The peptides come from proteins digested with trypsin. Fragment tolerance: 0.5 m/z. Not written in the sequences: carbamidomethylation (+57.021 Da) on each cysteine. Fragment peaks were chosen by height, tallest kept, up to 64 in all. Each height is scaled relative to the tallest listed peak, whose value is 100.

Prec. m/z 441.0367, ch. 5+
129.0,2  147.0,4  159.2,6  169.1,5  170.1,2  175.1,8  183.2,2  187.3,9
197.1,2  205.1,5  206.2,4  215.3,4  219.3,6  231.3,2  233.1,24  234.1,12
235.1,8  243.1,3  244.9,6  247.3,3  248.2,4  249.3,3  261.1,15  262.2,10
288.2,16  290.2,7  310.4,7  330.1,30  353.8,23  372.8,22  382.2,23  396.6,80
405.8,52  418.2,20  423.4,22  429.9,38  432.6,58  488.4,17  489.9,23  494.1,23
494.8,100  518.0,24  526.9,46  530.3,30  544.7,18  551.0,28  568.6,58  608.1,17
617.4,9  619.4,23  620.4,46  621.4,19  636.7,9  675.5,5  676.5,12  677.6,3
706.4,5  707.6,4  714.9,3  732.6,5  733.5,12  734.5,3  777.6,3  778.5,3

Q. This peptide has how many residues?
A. 18 amino acid residues.

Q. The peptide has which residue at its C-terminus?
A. Residue: arginine (R).

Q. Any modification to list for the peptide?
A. The answer is no.

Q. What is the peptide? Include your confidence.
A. {"QTMEELKELLKAWAHAFR": 0.99}

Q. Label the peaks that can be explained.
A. 159.2 imm W; 175.1 y1; 429.9 y7++; 530.3 y4; 619.4 b5; 676.5 b17+++

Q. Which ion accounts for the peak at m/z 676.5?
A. Assignment for m/z 676.5: b17+++, i.e. the first 17 residues (QTMEELKELLKAWAHAF), charge 3+.

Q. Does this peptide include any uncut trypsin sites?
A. Missed sites: 2, after K7 and K11.

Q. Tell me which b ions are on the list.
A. b5 and b17.

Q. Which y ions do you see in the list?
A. y1, y4 and y7.